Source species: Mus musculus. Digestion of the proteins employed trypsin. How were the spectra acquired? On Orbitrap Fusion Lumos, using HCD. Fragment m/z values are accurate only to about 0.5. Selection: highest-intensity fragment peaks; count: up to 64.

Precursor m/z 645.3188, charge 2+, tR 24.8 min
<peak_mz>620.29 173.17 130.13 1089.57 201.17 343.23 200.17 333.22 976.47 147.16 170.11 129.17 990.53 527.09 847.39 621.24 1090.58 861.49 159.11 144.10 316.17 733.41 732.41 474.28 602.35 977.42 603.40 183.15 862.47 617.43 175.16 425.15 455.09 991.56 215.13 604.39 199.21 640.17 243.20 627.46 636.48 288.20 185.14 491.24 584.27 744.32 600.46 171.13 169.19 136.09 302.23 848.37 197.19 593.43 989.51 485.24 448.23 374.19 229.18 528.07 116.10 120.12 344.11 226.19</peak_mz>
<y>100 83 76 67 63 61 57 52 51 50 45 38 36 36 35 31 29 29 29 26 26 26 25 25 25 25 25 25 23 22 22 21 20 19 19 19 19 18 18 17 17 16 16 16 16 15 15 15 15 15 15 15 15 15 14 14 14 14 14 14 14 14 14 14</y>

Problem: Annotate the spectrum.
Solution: y1-H2O (129.17); y1-NH3 (130.13); y1 (147.16); a2 (173.17); b2-H2O (183.15); b2 (201.17); y2-NH3 (229.18); y5^2 (302.23); y3 (343.23); y4 (474.28); y5 (603.40); parent-H2O^2 (636.48); y6 (732.41); y7 (847.39); y7 iso1 (848.37); y8 (976.47); y8 iso1 (977.42); y9 (1089.57); y9 iso1 (1090.58)

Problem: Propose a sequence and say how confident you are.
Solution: SLIEDEEMPVK
Certainty: 0.99

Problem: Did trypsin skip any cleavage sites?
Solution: No, none.